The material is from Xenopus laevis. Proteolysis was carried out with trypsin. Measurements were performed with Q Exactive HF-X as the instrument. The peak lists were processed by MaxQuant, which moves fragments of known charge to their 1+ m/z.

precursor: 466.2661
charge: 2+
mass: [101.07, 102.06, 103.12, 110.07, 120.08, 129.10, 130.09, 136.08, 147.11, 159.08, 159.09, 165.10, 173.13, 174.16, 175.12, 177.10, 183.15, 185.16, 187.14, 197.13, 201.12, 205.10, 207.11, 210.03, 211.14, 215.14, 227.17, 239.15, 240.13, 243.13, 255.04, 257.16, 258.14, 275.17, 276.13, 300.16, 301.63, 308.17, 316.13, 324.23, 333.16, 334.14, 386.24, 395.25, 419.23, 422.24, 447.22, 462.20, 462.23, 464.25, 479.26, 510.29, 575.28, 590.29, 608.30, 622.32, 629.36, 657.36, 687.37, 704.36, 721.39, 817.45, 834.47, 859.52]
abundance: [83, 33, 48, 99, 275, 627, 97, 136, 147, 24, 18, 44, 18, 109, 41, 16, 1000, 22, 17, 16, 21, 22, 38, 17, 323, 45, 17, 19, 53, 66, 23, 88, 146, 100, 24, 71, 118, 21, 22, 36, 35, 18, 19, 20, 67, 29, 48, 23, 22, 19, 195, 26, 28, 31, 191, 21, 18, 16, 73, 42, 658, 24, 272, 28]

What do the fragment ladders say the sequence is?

The neutral mass calculated from the precursor m/z 466.2661 and charge 2+ is 930.518 Da.

We read the y series from the C-terminus, starting from water plus a proton (19.018):
y1 147.11: +128.09 = K
y2 275.17: +128.06 = Q
y3 422.24: +147.07 = F
y4 479.26: +57.02 = G
y5 608.30: +129.04 = E
y6 721.39: +113.09 = L/I
y7 834.47: +113.08 = L/I
Going from the last y ion to the whole peptide (MH+): 97.05 = P

b fragments, read from the N-terminus, starting with one proton (1.007):
b2 211.14: +210.13 = possibly L/I + P
b3 324.23: +113.09 = L/I
b ion 510.29: +186.06 = possibly W, or A + D, or E + G
b ion 657.36: +147.07 = F
Delta (MH+ - H2O - last b): 256.15 = possibly K + Q

It matches PILEGFQK, which is 930.517 Da by calculation. Note that the steps do not separate L from I.

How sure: firm, 99%
Identified fragments:
147.11,y1
275.17,y2
422.24,y3
479.26,y4
240.13,y4²⁺
608.30,y5
721.39,y6
834.47,y7
211.14,b2
324.23,b3
510.29,b5
657.36,b6
129.10,y1-H2O
130.09,y1-NH3
257.16,y2-H2O
258.14,y2-NH3
462.23,y4-NH3
590.29,y5-H2O
704.36,y6-NH3
817.45,y7-NH3
183.15,a2
629.36,a6
177.10,int. GF-CO
205.10,int. GF
215.14,int. LE-CO
227.17,int. IL
243.13,int. LE
276.13,int. FQ
300.16,int. LEG
316.13,int. EGF-H2O
333.16,int. GFQ
334.14,int. EGF
447.22,int. LEGF
462.20,int. EGFQ
101.07,imm(Q)
102.06,imm(E)
120.08,imm(F)